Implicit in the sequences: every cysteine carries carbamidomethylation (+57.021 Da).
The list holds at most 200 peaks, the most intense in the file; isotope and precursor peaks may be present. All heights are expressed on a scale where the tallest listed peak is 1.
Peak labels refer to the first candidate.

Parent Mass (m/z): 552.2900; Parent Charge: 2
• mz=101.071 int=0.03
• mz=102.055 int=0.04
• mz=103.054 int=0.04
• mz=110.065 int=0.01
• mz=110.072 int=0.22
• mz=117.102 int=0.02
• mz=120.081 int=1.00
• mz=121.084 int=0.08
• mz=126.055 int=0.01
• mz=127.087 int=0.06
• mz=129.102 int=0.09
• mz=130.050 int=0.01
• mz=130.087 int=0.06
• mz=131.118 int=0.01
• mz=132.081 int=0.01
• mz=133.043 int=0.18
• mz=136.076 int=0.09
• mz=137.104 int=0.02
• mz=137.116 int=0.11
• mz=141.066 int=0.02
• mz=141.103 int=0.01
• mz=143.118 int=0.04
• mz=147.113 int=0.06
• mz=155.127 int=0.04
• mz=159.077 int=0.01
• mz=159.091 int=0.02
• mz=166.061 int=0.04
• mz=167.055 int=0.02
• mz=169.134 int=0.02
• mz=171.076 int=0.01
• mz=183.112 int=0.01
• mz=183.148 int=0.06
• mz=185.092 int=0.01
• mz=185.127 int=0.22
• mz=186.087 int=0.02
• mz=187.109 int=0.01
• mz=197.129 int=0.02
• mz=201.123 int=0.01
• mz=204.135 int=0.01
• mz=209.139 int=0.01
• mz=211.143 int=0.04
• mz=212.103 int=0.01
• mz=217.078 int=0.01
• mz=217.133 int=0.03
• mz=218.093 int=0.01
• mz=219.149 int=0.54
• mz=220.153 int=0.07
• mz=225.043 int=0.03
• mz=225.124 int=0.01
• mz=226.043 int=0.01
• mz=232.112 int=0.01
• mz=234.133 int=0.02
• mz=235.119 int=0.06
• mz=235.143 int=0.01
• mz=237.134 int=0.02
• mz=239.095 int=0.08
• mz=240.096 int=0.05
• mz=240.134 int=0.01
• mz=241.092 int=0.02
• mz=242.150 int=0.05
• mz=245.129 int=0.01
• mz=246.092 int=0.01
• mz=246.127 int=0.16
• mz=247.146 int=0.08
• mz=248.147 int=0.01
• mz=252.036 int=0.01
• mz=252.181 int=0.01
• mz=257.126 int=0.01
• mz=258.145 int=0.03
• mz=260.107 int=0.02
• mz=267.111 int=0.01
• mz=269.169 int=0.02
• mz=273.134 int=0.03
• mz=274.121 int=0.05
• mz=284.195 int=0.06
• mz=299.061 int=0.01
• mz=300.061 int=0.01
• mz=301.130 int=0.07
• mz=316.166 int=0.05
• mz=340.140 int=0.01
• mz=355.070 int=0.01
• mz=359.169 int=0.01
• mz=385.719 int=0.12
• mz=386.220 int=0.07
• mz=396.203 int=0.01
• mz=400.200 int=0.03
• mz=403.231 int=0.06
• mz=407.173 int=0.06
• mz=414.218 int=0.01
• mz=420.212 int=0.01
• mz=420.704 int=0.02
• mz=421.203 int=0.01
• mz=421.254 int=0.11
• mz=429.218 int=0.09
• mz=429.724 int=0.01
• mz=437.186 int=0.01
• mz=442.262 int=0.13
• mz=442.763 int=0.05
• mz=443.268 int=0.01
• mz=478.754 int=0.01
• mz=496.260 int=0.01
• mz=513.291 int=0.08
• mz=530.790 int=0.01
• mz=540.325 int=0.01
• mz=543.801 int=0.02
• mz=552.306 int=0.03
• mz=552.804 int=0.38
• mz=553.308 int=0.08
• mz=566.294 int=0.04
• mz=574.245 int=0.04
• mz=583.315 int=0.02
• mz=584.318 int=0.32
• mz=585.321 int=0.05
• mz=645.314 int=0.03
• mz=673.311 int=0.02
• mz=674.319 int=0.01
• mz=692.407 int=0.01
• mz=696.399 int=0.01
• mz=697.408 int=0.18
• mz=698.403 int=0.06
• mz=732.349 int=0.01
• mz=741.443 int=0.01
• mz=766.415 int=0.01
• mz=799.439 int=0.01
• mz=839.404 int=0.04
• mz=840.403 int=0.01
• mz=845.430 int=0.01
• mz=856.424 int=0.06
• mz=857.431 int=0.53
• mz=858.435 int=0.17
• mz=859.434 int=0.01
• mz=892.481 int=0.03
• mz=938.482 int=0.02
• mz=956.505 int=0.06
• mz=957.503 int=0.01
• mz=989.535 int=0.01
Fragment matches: 110.072 -> immonium H, 120.081 -> immonium F, 121.084 -> immonium F isotope, 133.043 -> immonium C(cam), 136.076 -> immonium Y, 185.127 -> y1, 209.139 -> internal HV-CO, 219.149 -> a2, 220.153 -> a2 isotope, 232.112 -> internal VC-CO, 237.134 -> internal HV, 246.127 -> internal CI-CO, 247.146 -> b2, 248.147 -> b2 isotope, 260.107 -> internal VC, 273.134 -> internal YH-CO, 274.121 -> internal CI, 284.195 -> y2, 301.130 -> internal YH, 400.200 -> internal YHV, 407.173 -> b3, 420.704 -> y6-NH3++, 421.203 -> y6-NH3++ isotope, 421.254 -> y3, 429.218 -> y6++, 429.724 -> y6++ isotope, 437.186 -> internal CIY, 478.754 -> y7++, 574.245 -> internal CIYH, 584.318 -> y4, 585.321 -> y4 isotope, 697.408 -> y5, 857.431 -> y6, 858.435 -> y6 isotope, 859.434 -> y6 2nd isotope, 956.505 -> y7, 957.503 -> y7 isotope
Peptide: FVCIYHVR[Label:13C(6)15N(4)]
Estimated confidence: 0.99
PTMs: a heavy SILAC label on R8 | Formula: C45[13C]6H76N10[15N]4O11S | Mass error: +3.0 ppm | Organism: Homo sapiens

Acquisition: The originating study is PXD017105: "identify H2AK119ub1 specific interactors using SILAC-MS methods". Organism of origin: Homo sapiens. Experimental condition: strain: HEK293T; material: nuclear extract pull-down; extract: mononucleosome pull-down, in-gel digest; bait: H2AK119ub1 mononucleosome and unmodified H2A mononucleosome mixed. Enzyme: trypsin. The fragmentation method was HCD, and the measurements were made on Q Exactive.